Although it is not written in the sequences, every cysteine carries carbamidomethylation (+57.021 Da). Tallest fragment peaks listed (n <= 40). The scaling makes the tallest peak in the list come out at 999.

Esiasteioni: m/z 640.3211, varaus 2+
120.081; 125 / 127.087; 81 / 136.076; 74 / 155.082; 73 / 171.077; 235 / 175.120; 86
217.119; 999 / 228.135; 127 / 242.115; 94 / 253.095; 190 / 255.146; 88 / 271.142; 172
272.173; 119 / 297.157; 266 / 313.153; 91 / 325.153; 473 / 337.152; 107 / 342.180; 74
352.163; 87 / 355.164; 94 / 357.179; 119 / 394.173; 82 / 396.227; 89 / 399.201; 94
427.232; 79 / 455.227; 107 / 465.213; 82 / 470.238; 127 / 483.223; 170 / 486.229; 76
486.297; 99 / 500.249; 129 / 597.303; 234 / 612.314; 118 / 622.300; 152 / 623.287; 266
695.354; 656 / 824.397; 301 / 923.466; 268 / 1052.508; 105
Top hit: GGLQ(+0.98)VEPYYPR, probability 0.99
Calculated mass: 1278.6245 Da; Mass error: +2.5 ppm; Cleavages seen: 6 of 10; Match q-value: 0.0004; Order not fixed by the main ion series: G1-L3, P7-Y9
Fragment ions: y1 175.12 | y2 272.17 | y5 695.35 | y6 824.40 | y7 923.47 | y8 1052.51 | b3 228.14 | b4 357.18 | y2-NH3 255.15 | Y immonium 136.08

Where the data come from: Sampled organism(s): Homo sapiens. Sample conditions: material: decellularized lung tissue. Protease used: trypsin. Fragmentation by HCD; spectra measured on Orbitrap Fusion Lumos.